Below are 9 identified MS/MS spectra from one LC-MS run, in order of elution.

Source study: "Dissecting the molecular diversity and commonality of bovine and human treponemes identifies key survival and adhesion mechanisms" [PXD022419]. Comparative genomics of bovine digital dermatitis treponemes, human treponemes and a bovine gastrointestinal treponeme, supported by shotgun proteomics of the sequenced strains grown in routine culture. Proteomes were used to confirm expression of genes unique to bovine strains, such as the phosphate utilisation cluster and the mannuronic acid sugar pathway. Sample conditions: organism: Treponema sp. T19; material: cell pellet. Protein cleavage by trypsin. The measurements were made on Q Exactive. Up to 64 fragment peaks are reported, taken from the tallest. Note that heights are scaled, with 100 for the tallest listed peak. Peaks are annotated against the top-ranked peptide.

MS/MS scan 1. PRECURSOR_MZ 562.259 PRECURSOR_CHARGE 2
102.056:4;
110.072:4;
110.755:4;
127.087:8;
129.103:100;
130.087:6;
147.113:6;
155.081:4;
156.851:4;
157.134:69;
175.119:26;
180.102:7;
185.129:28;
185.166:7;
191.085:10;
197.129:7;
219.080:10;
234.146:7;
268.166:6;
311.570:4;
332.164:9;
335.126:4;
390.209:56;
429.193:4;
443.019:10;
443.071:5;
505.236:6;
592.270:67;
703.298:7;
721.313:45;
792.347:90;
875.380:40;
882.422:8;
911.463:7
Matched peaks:
ion	m/z
y1+ +R	175.119
y3+ +TN	390.209
y4+ +D	505.236
y5+ +S	592.270
y6+ +E	721.313
y7+ +A	792.347
b2+ +AL	185.129
b3+ +M(+15.99)	332.164
y6-H2O+	703.298
y8-CH4SO+	875.380
b3-CH4SO+	268.166
a2+	157.134
int M(+15.99)A-CO	191.085
int M(+15.99)A	219.080
Imm-E	102.056
Match: ALM(+15.99)AESDTNR
Certainty: 99%
Other candidates: nothing close
PTMs: oxidation on M3 | Intensity explained: 70%

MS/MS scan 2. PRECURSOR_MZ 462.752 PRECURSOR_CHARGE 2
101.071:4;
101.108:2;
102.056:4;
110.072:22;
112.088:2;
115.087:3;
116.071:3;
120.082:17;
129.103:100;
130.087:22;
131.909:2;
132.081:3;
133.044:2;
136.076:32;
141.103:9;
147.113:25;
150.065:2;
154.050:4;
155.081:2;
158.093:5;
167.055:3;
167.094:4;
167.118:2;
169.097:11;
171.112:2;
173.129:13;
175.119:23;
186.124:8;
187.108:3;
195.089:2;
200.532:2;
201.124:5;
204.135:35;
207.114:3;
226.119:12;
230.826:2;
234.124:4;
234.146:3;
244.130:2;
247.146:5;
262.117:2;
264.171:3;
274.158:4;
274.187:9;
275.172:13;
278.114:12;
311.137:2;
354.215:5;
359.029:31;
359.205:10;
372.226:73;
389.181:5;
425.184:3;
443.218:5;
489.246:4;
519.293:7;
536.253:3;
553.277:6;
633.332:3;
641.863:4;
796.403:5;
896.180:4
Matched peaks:
ion	m/z
y1+ +K	147.113
y2+ +G	204.135
y3+ +A	275.172
y4+ +P	372.226
y5+ +F	519.293
y6+ +N	633.332
y7+ +Y	796.403
b4+	553.277
y1-H2O+	129.103
y1-NH3+	130.087
y2-H2O+	186.124
y2-NH3+	187.108
y4-H2O+	354.215
b2-H2O+	274.158
b3-NH3+	389.181
b4-NH3+	536.253
a1+	101.108
a2+	264.171
int PA-CO	141.103
int PA	169.097
int PAG	226.119
int NF-CO	234.124
int NF	262.117
int YN	278.114
int YNF	425.184
Imm-F	120.082
Imm-Y	136.076
Match: KYNFPAGK
Certainty: 99%
Other candidates: nothing close
PTMs: none | Intensity explained: 68%

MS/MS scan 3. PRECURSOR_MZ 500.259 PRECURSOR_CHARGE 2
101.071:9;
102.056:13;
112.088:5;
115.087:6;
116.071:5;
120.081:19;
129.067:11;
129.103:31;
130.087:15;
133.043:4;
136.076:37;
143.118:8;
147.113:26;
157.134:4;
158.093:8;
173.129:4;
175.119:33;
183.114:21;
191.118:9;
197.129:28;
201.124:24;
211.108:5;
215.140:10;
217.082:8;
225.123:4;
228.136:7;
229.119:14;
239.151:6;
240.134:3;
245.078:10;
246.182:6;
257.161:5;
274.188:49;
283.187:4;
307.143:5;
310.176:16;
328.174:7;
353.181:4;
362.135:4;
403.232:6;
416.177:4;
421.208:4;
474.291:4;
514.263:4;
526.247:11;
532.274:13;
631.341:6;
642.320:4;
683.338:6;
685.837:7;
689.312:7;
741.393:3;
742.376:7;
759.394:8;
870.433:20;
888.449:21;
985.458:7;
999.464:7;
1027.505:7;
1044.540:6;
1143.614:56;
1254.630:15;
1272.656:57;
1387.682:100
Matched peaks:
ion	m/z
y1+ +K	147.113
y2+ +V	246.182
b2+ +(-17.03)-QI	225.123
y1-H2O+	129.103
y1-NH3+	130.087
a2+	197.129
Imm-Q	101.071
Match: (-17.03)-QIDNAQTVK
Certainty: 85%
Other candidates: nothing close
PTMs: cyclisation to pyroglutamate on the N-terminus | Intensity explained: 14%

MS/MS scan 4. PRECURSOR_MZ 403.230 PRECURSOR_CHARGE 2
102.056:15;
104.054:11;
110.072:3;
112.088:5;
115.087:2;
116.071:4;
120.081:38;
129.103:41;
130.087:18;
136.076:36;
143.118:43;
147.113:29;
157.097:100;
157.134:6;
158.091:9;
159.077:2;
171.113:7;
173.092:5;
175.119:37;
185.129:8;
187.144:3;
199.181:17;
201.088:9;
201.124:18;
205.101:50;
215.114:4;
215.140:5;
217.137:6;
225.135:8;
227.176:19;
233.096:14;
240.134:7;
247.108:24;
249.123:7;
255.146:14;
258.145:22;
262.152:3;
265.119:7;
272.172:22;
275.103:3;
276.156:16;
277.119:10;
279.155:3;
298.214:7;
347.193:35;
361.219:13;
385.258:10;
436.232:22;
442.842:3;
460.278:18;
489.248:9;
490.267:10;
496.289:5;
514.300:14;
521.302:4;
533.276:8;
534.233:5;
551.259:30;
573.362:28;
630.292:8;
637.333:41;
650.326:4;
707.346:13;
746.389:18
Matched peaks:
ion	m/z
y1+ +K	147.113
y2+ +E	276.156
y3+ +A	347.193
y4+ +L	460.278
y5+ +L	573.362
b2+ +TM	233.096
y1-H2O+	129.103
y1-NH3+	130.087
y2-H2O+	258.145
a2+	205.101
int LLA	298.214
Imm-E	102.056
Imm-M	104.054
Match: TMLLAEK
Certainty: 98%
Other candidates: nothing close
PTMs: none | Intensity explained: 30%

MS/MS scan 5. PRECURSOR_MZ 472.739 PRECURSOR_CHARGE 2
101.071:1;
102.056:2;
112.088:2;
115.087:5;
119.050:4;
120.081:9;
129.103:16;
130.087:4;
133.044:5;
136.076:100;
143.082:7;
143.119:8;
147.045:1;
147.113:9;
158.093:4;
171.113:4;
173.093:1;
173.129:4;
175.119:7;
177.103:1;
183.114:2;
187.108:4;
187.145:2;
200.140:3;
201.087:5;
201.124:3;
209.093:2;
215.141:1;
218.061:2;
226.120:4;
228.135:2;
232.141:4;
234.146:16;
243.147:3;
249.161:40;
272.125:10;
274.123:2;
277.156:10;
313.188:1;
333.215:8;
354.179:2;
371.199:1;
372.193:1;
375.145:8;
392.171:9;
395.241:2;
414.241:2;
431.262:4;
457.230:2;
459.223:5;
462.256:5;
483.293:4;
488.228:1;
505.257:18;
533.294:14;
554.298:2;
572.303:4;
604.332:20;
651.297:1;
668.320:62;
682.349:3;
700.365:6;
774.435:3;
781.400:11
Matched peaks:
ion	m/z
y1+ +R	175.119
y2+ +G	232.141
y3+ +C(+57.02)	392.171
y4+ +L	505.257
y5+ +Y	668.320
y6+ +L	781.400
b2+ +YL	277.156
y1-NH3+	158.093
y3-NH3+	375.145
y4-NH3+	488.228
y5-NH3+	651.297
a2+	249.161
int C(+57.02)G	218.061
int LC(+57.02)	274.123
Imm-R-NH3	112.088
Imm-C(cam)	133.044
Imm-Y	136.076
Match: YLYLC(+57.02)GR
Certainty: 99%
Other candidates: nothing close
PTMs: carbamidomethylation on C5 | Intensity explained: 57%
Further peaks fit a co-eluting peptide: NKESIAGLAAEVSK/3 at m/z 472.93, with y1+ 147.113, y2+ 234.146, b2+ 243.147, y3+ 333.215, b4+ 459.223, y4+ 462.256, y5+ 533.294, b5+ 572.303, y6+ 604.332, b7+ 700.365, y8+ 774.435

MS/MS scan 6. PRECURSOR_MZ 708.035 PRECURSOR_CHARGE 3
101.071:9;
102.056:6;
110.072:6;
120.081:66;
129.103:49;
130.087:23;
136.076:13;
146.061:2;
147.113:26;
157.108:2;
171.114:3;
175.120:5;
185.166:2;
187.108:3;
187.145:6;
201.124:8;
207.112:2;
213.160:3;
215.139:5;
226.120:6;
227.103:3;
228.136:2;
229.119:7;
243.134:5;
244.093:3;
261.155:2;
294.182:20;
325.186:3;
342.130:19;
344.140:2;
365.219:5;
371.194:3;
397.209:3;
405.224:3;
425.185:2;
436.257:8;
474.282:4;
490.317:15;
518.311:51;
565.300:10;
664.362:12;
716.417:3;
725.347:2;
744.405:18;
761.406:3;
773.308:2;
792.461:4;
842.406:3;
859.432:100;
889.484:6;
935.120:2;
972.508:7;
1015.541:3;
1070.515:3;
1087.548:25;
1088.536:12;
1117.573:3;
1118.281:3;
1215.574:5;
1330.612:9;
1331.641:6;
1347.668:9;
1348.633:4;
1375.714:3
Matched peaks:
ion	m/z
y1+ +K	147.113
y2+ +F	294.182
y3+ +A	365.219
y4+ +A	436.257
y5+ +E	565.300
y6+ +V	664.362
y7+ +K	792.461
b3+ +RFT	405.224
b4+ +L	518.311
b6+ +PE	744.405
b7+ +D	859.432
b8+ +I	972.508
b9+ +D	1087.548
y1-H2O+	129.103
y1-NH3+	130.087
y8-H2O+	889.484
b7-NH3+	842.406
b9-NH3+	1070.515
a4+	490.317
int TL-CO	187.145
int DI-CO	201.124
int TL	215.139
int PE	227.103
int DI	229.119
int DQ	244.093
int PED	342.130
int VEAA	371.194
Imm-Q	101.071
Imm-E	102.056
Imm-F	120.081
Match: RFTLPEDIDQDKVEAAFK
Certainty: 99%
Other candidates: nothing close
PTMs: none | Intensity explained: 79%

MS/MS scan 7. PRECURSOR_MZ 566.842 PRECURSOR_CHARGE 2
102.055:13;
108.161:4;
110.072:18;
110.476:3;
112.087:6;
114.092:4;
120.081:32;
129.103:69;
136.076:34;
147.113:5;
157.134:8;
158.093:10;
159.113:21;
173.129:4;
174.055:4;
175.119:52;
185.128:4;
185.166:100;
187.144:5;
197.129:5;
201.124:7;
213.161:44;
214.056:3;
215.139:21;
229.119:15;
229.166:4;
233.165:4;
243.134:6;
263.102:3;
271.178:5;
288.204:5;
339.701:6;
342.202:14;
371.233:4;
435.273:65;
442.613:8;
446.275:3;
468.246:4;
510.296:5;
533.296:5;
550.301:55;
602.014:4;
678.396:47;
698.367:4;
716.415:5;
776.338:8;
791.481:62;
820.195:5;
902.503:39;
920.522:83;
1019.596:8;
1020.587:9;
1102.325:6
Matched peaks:
ion	m/z
y1+ +R	175.119
y2+ +L	288.204
y3+ +F	435.273
y4+ +D	550.301
y5+ +K	678.396
y5++	339.701
y6+ +L	791.481
y7+ +E	920.522
y8+ +V	1019.596
y8++	510.296
b2+ +LV	213.161
b3+ +E	342.202
y1-NH3+	158.093
y2-NH3+	271.178
a2+	185.166
int VE-CO	201.124
int EL-CO	215.139
int VE	229.119
int EL	243.134
int DF	263.102
int ELK	371.233
Imm-E	102.055
Imm-R-NH3	112.087
Imm-F	120.081
Match: LVELKDFLR
Certainty: 99%
Other candidates: nothing close
PTMs: none | Intensity explained: 69%

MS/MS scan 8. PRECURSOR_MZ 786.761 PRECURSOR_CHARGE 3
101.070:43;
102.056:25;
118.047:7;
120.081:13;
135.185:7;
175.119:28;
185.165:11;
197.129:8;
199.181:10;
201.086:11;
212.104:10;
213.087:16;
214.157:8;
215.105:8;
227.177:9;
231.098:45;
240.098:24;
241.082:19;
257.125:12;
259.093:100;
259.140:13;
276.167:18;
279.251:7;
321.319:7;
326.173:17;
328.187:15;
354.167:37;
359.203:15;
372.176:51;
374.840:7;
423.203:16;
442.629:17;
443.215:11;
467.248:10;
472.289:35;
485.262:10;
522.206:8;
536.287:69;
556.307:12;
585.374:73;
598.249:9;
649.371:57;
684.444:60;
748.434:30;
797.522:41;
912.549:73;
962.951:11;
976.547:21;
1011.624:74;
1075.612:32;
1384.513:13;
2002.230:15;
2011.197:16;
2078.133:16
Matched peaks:
ion	m/z
y1+ +R	175.119
y2+ +T	276.167
y3+ +M(+15.99)	423.203
y3++	212.104
y4+ +L	536.287
y5+ +L	649.371
y6+ +V	748.434
y8+ +DL	976.547
y9+ +V	1075.612
b2+ +EE	259.093
b3+ +I	372.176
b4+ +L	485.262
y2-NH3+	259.140
y3-CH4SO+	359.203
y4-CH4SO+	472.289
y5-CH4SO+	585.374
y6-CH4SO+	684.444
y7-CH4SO+	797.522
y8-CH4SO+	912.549
y9-CH4SO+	1011.624
b2-H2O+	241.082
b3-H2O+	354.167
b4-H2O+	467.248
a1+	102.056
a2+	231.098
int IL-CO	199.181
int IL	227.177
int QQ	257.125
int IVD	328.187
Imm-Q	101.070
Match: EEILAQTEQQIVDLVLLM(+15.99)TR
Certainty: 99%
Other candidates: nothing close
PTMs: oxidation on M18 | Intensity explained: 79%

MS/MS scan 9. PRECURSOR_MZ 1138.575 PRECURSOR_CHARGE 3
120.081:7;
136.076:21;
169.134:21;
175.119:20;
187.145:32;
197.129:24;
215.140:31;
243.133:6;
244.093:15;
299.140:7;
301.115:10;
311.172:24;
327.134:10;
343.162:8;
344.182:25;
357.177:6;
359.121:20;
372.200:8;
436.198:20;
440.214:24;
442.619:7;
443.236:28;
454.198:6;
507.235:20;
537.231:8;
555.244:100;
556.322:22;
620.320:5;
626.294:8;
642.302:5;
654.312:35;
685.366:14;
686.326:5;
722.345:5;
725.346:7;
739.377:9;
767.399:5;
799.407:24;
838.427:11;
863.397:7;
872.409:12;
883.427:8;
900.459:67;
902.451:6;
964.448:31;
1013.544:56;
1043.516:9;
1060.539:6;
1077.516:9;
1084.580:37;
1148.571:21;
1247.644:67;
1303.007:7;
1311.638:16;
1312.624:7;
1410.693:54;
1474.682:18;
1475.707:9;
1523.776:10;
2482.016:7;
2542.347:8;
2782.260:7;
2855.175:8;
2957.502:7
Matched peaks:
ion	m/z
y1+ +R	175.119
y3+ +NM(+15.99)	436.198
y4+ +A	507.235
y5+ +L	620.320
y7+ +NE	863.397
y8+ +T	964.448
y10+ +AI	1148.571
y11+ +Y	1311.638
y12+ +Y	1474.682
b2+ +TI	215.140
b3+ +E	344.182
b6+ +LND	686.326
b10+	1060.539
y3-CH4SO+	372.200
y4-CH4SO+	443.236
y5-CH4SO+	556.322
y6-CH4SO+	685.366
y7-CH4SO+	799.407
y8-CH4SO+	900.459
y9-CH4SO+	1013.544
y10-CH4SO+	1084.580
y11-CH4SO+	1247.644
y12-CH4SO+	1410.693
b2-H2O+	197.129
b8-H2O+	838.427
b10-NH3+	1043.516
a2+	187.145
int NDA	301.115
int PVN	311.172
int LND	343.162
int ELN	357.177
int NED	359.121
int PVNE	440.214
int PVNED	555.244
int PVNEDV	654.312
Imm-F	120.081
Imm-Y	136.076
Match: TIELNDAVFGLPVNEDVIYYAITNELANM(+15.99)R
Certainty: 90%
Other candidates: nothing close
PTMs: oxidation on M29 | Intensity explained: 81%